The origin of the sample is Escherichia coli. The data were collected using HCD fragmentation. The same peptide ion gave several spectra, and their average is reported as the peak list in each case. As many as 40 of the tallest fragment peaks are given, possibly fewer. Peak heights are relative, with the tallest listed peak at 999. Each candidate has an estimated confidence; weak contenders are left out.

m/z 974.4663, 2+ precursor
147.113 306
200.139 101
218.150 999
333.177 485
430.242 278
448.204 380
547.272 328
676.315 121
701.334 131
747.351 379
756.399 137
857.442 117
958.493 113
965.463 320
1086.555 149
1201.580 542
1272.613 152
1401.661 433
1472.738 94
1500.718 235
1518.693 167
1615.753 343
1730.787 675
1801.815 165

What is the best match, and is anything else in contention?
SSRVPTGATTQDAEVDDAK
Reliability: almost certain, 99%

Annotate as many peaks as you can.
147.11 y1, 200.14 y2-H2O, 218.15 y2, 333.18 y3, 430.24 b4, 448.20 y4, 547.27 y5, 676.32 y6, 701.33 b14 2+, 747.35 y7, 756.40 b8, 857.44 b9, 958.49 b10, 965.46 p-H2O 2+, 1086.56 b11, 1201.58 b12, 1272.61 b13, 1401.66 b14, 1472.74 a15, 1500.72 b15, 1518.69 y15, 1615.75 b16, 1730.79 b17, 1801.82 b18

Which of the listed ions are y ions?
y1, y2, y3, y4, y5, y6, y7 and y15.